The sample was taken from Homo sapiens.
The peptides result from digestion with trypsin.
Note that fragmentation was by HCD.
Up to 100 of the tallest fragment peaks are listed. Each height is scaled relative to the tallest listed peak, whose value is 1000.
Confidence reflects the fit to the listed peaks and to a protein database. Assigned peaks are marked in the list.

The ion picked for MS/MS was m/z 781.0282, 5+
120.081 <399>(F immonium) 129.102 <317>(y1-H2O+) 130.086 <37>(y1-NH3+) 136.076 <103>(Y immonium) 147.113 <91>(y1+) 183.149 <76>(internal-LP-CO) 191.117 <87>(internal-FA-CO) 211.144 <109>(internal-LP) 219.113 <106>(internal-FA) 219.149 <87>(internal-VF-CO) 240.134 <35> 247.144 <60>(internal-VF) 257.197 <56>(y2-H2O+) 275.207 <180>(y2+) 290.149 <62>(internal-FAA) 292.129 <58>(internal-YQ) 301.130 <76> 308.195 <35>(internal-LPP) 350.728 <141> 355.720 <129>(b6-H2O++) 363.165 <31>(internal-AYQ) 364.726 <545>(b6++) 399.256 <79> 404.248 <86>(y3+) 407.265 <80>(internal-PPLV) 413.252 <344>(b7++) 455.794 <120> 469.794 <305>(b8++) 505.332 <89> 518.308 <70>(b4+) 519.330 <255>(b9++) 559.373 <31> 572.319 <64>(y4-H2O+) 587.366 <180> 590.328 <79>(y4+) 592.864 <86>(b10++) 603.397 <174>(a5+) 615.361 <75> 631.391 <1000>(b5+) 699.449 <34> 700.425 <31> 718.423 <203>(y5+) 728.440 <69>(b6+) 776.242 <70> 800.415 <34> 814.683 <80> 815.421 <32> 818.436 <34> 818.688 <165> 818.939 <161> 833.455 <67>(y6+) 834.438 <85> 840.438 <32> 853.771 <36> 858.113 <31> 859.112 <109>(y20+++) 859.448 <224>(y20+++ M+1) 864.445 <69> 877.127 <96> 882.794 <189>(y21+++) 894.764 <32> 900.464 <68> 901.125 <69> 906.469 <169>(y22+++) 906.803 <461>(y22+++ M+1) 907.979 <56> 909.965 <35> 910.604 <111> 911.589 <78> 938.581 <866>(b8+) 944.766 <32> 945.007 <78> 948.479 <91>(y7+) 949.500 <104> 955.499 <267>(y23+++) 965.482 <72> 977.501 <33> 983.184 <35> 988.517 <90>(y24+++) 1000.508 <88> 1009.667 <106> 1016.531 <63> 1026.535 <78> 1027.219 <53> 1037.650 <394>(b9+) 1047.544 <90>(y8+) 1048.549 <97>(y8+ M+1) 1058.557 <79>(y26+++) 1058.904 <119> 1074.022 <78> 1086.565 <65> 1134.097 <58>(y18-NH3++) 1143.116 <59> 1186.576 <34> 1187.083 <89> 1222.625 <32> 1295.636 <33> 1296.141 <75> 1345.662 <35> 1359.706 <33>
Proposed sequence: IRFTLPPLVFAAYQLAFRYKENSKVDDKWEKK (almost certain, 99%)
Molecular formula: C185H282N46O47 | Theoretical neutral mass: 3900.1091 Da | Precursor error: -1.1 ppm | Matched intensity: 70% | Cleavages seen: 17 of 31 | From protein: Vacuolar protein sorting-associated protein 35 (VPS35, Q96QK1) | Protein positions: 525-556 | Order not shown by the fragments: I1-T4, Y13-K24